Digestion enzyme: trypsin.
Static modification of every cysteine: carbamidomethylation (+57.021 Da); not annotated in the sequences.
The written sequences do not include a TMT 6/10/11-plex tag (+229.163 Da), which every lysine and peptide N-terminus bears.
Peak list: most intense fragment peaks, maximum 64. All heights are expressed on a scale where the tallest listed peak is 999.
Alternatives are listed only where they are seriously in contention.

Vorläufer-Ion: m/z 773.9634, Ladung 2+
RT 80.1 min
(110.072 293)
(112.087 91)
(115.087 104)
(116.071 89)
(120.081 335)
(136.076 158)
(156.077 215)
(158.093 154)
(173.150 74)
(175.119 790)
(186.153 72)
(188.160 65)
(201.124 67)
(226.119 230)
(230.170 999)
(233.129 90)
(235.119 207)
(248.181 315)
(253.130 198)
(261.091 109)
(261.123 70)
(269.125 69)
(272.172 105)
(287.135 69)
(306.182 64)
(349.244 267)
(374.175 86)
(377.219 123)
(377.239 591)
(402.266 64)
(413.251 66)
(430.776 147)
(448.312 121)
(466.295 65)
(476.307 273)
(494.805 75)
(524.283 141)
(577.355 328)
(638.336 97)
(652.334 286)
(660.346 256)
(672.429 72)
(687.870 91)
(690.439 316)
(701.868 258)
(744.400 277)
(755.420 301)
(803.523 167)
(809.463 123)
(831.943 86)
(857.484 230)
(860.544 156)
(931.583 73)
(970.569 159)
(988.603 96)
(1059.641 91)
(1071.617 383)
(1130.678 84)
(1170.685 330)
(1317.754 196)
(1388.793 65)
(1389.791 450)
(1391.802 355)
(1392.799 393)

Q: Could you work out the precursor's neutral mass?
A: 1545.912 Da = 2 × (m/z − 1.00728).

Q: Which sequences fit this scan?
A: FVTLLGAGAALER (high)

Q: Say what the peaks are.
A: whole tag at 230.170, y1 at 175.119, b1 at 377.239, y11 at 1071.617, F immonium at 120.081, y12 at 1170.685, b3 at 577.355, b4 at 690.439, y8 at 744.400, b2 at 476.307, a1 at 349.244, y9 at 857.484, b5 at 803.523, y10 at 970.569, b6 at 860.544, y1-NH3 at 158.093, a2 at 448.312, b8 at 988.603, b9 at 1059.641, R-NH3 immonium at 112.087, b10 at 1130.678, b7 at 931.583, b4-H2O at 672.429, y2-NH3 at 287.135, int(VT) at 201.124